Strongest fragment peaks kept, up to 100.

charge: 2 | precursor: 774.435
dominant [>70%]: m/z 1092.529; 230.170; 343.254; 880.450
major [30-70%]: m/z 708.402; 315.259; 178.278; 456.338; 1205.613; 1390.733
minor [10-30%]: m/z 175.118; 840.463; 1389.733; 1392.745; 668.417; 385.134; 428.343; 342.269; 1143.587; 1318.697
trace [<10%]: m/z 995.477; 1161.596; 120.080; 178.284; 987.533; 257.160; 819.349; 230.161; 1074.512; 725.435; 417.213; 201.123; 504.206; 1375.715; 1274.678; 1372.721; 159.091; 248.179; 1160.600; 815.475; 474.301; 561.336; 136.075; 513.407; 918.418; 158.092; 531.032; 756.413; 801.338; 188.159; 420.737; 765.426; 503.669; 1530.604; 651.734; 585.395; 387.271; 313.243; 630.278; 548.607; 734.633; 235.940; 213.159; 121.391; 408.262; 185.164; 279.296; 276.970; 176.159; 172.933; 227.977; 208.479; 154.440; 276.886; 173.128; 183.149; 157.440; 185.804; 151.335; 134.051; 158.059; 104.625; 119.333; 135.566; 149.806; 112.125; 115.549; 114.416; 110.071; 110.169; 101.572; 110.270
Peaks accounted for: 175.12 -> y_1, 387.27 -> y_3, 474.30 -> y_4, 561.34 -> y_5, 708.40 -> y_6, 880.45 -> y_8, 995.48 -> y_9, 1092.53 -> y_10, 1205.61 -> y_11, 343.25 -> b_1, 456.34 -> b_2, 668.42 -> b_4, 725.44 -> b_5, 840.46 -> b_6, 987.53 -> b_7, 1161.60 -> b_9, 1274.68 -> b_10, 158.09 -> y_1-NH3, 257.16 -> y_2-NH3, 1074.51 -> y_10-H2O, 1143.59 -> b_9-H2O, 315.26 -> a_1, 428.34 -> a_2, 765.43 -> precursor-H2O 2+, 173.13 -> int. SL-CO, 185.16 -> int. LV-CO, 201.12 -> int. SL, 213.16 -> int. LV, 385.13 -> int. PDGD, 120.08 -> imm. F, 230.17 -> tag ion
Assignment: (tmt)-IIPDGDFSSLVR [0.99]
Molecular formula: C67[13C]4H115N16[15N]O21; Calculated mass: 1546.8558 Da; Share of listed intensity explained: 71%; Backbone bonds with an ion: 11 of 11; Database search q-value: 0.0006; Termini: one end was not made by the enzyme; Residues the ladder does not order: none

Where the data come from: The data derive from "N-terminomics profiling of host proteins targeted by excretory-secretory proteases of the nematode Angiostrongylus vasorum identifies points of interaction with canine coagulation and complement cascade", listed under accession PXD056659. The study's record names Canis lupus familiaris and Angiostrongylus vasorum. Protease used: trypsin. Mass spectrometer Orbitrap Fusion Lumos, fragmentation HCD.